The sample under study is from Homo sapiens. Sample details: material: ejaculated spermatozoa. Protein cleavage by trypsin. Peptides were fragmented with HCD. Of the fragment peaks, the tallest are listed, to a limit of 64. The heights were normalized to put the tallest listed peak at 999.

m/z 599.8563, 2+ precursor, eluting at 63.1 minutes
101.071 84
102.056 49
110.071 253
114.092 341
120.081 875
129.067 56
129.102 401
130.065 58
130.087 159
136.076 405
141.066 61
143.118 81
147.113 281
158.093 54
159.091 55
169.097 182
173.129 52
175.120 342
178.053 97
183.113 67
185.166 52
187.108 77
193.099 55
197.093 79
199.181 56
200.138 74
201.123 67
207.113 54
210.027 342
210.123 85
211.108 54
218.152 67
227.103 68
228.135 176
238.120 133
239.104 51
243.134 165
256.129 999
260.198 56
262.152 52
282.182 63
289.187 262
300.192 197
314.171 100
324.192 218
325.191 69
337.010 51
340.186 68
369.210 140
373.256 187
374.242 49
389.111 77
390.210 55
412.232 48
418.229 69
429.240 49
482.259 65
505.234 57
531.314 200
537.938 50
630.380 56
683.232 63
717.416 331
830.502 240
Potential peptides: {"(ac)-VNLLSVLEAAK": "99%"}
Mods: acetylation on the N-terminus
Precursor mass error: +1.0 ppm
Matched intensity: 47%
Bonds covered: 9 of 10
Residues the ladder does not order: V1-N2
Ions assigned:
102.056,immonium E
114.092,a1
129.102,y1-H2O
130.087,y1-NH3
147.113,y1
200.138,y2-H2O
201.123,y2-NH3
218.152,y2
228.135,a2
238.120,b2-H2O
239.104,b2-NH3
256.129,b2
282.182,int. LSV-H2O
289.187,y3
300.192,int. LSV
314.171,int. LEA
369.210,b3
418.229,y4
531.314,y5
630.380,y6
717.416,y7
830.502,y8